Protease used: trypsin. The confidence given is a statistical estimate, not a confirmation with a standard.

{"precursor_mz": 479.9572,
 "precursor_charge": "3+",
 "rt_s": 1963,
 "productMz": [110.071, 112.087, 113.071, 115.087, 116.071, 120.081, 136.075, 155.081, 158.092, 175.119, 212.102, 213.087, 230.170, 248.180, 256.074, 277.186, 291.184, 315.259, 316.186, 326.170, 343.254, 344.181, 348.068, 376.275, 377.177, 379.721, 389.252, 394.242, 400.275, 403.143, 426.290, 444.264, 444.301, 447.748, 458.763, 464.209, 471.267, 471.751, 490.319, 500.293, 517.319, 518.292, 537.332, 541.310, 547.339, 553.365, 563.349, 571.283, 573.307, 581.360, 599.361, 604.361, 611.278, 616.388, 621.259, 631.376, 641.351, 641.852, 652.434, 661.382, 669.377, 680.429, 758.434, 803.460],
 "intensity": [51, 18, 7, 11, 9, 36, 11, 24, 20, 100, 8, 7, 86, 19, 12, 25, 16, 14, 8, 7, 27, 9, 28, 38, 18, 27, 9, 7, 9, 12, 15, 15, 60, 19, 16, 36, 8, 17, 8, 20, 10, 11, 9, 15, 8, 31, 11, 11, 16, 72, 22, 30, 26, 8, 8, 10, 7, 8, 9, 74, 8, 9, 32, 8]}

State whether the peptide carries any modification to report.
Yes, the peptide is modified: a TMT 6/10/11-plex tag on the N-terminus and a TMT 6/10/11-plex tag on K10.

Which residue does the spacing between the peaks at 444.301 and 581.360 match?
The gap is 137.059, which matches histidine (H), residue mass 137.059.

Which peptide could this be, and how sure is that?
[TMT6plex]-ITHVPGGGNK[TMT6plex] - very strong, 99%

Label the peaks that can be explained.
tag ion 230.17 | y5 661.38 | b3 581.36 | b2 444.30 | imm H 110.07 | y1 376.28 | y6 758.43 | a3 553.37 | y4 604.36 | y6(2+) 379.72 | b1 343.25 | b3(2+) 291.18 | b2-18 426.29 | a1 315.26 | b3-18 563.35 | b4 680.43 | a4 652.43 | y2 490.32 | y3 547.34 | internal PGG 212.10

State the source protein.
Microtubule-associated protein tau (MAPT, P10636), residues 677 to 686.

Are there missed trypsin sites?
Missed sites: 0.

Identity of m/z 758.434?
m/z 758.434, ion y6, the last 6 residues (PGGGNK), charge 1+.